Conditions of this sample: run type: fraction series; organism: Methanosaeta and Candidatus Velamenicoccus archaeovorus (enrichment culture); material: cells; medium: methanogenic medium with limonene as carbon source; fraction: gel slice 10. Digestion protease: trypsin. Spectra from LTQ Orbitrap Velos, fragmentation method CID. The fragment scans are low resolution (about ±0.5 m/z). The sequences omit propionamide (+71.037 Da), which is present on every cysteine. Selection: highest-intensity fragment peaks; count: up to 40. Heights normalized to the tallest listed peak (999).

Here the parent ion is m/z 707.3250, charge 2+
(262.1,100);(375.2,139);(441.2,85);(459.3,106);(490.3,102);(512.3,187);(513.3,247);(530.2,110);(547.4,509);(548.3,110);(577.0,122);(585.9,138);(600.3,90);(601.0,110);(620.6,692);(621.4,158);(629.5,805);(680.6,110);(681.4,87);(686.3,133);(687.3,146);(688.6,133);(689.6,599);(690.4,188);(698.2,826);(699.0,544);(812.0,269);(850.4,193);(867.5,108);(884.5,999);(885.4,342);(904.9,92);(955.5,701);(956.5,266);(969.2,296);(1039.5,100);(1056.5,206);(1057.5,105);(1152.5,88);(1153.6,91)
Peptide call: GVSNTACYGDLSR
ID confidence: confident, 99%
Elemental formula: C57H92N18O22S; Error: +0.0 ppm; Backbone bonds with an ion: 9 of 12; Residues whose order the peaks leave open: G1-V2, C7-Y8, S12-R13
Fragment assignments:
(262.1,100) "y2";(375.2,139) "y3";(441.2,85) "b5-H2O";(459.3,106) "b5";(490.3,102) "y4";(512.3,187) "b6-H2O";(513.3,247) "b6-NH3";(530.2,110) "b6";(547.4,509) "y5";(548.3,110) "y5 M+1";(577.0,122) "n/a";(585.9,138) "y10(2+)";(600.3,90) "n/a";(601.0,110) "n/a";(620.6,692) "n/a";(621.4,158) "n/a";(629.5,805) "y11(2+)";(680.6,110) "n/a";(681.4,87) "n/a";(686.3,133) "b7-H2O";(687.3,146) "b7-NH3";(688.6,133) "n/a";(689.6,599) "n/a";(690.4,188) "n/a";(698.2,826) "precursor-H2O(2+)";(699.0,544) "n/a";(812.0,269) "n/a";(850.4,193) "b8-NH3";(867.5,108) "n/a";(884.5,999) "y7";(885.4,342) "y7 M+1";(904.9,92) "n/a";(955.5,701) "y8";(956.5,266) "y8 M+1";(969.2,296) "n/a";(1039.5,100) "b10";(1056.5,206) "y9";(1057.5,105) "y9 M+1";(1152.5,88) "b11";(1153.6,91) "y10-NH3"